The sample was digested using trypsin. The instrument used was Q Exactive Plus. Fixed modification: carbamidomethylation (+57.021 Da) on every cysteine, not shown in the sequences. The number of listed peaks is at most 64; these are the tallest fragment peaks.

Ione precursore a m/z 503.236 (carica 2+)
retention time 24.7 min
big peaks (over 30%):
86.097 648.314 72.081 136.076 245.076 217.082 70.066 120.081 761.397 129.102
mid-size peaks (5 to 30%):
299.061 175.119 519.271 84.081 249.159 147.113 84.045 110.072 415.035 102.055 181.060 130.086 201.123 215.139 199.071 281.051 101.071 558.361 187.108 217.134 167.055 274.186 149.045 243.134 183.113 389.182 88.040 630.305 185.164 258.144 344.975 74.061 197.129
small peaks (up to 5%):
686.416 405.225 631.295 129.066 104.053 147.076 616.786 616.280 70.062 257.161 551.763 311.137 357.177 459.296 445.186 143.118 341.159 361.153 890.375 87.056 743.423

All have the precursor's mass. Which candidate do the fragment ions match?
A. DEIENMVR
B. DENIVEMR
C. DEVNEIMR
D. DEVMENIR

A, sequence DEIENMVR.

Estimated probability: 99%
Matched peaks:
- y_1, 175.119
- y_2, 274.186
- y_3, 405.225
- y_4, 519.271
- y_5, 648.314
- y_6, 761.397
- b_2, 245.076
- y_2-NH3, 257.161
- y_5-H2O, 630.305
- a_1, 88.040
- a_2, 217.082
- int(EI-CO), 215.139
- int(EI), 243.134
- int(IEN), 357.177
- V immonium, 72.081
- E-H2O immonium, 84.045
- L/I immonium, 86.097
- N immonium, 87.056
- E immonium, 102.055
- M immonium, 104.053